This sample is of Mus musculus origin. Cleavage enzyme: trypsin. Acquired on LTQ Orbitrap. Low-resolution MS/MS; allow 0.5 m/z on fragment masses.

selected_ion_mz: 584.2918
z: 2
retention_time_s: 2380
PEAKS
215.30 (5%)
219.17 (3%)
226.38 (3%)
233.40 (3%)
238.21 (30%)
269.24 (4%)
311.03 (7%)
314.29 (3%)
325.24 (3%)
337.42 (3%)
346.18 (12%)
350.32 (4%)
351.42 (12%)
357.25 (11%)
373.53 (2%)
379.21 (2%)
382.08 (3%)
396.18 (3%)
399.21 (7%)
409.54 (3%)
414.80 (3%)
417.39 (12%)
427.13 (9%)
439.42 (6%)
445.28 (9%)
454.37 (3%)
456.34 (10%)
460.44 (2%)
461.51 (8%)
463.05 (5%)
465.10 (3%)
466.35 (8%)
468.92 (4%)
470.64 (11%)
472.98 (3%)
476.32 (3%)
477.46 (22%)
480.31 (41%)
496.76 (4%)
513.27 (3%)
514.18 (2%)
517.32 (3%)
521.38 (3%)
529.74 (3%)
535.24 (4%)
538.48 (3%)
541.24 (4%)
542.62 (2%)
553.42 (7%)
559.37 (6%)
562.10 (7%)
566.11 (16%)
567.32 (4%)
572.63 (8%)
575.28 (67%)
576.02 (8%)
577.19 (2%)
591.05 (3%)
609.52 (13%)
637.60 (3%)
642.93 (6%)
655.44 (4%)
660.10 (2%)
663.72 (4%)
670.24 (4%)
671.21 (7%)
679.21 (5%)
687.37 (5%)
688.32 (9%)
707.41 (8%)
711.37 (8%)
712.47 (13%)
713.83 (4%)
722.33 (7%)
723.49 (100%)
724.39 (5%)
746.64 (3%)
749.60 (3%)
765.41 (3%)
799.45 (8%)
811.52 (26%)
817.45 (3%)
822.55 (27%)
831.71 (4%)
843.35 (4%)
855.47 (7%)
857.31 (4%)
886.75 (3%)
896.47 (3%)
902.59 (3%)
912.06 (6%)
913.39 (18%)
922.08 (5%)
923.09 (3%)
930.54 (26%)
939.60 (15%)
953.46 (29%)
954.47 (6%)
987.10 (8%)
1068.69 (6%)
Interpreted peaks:
238.21  y(2) +GR(+6.02)
351.42  y(3) +I
480.31  y(4) +E
609.52  y(5) +E
723.49  y(6) +N
822.55  y(7) +V
953.46  y(8) +M
477.46  y(8)^2
215.30  b(2) +VD
346.18  b(3) +M
445.28  b(4) +V
559.37  b(5) +N
688.32  b(6) +E
817.45  b(7) +E
930.54  b(8) +I
427.13  b(4)-H2O
541.24  b(5)-H2O
670.24  b(6)-H2O
799.45  b(7)-H2O
913.39  b(8)-NH3
417.39  a(4)
575.28  p-H2O^2
724.39  y(6) M+1
954.47  y(8) M+1
Rank 1: VDMVNEEIGR(+6.02)
ID confidence: high, 99%
Formula: C41[13C]6H80N14O18S | Precursor mass error: -0.6 ppm | Explained intensity: 55% | Bonds covered: 7 of 9 | Source protein: Elongation factor-like GTPase 1 (Efl1, Q8C0D5) | Observed mass: 1166.569 Da | Residues the ladder does not order: V1-D2, G9-R10